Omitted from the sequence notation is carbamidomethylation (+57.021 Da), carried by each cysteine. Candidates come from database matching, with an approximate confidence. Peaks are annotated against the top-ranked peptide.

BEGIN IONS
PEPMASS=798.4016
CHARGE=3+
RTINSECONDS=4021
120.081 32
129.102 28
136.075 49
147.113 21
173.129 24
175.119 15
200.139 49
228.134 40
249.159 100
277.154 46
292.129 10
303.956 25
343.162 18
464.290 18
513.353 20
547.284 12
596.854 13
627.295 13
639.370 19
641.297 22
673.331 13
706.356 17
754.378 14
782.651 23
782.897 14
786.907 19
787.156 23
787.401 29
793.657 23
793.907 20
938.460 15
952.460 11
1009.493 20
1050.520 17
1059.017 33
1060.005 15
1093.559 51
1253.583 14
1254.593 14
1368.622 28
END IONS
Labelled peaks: y_1 147.113, y_4 464.290, y_8 938.460, y_17^2+ 952.460, y_18^2+ 1009.493, y_19^2+ 1059.017, b_2 277.154, b_5 547.284, y_1-H2O 129.102, a_2 249.159, imm(F) 120.081, imm(Y) 136.075
ID: YIVNGSHEAN(deam)KLQDMLDGFIK
Conf.: likely, 75%
Close rivals: YIVNGSHEANKLQ(deam)DMLDGFIK, long shot, 5%
Precursor neutral mass: 2392.183 Da

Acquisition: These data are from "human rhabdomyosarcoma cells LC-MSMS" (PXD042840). Source species: Homo sapiens. Sample details: strain: RD cell line; EV-A71 strain H; material: cells; medium: DMEM with 2% FBS; treatment: EV-A71 infection + Pien Tze Huang; dose: 20 µg/mL Pien Tze Huang; MOI 0.01; time: 24 h. For digestion, trypsin was used. Instrument: Q Exactive HF (fragmentation by HCD).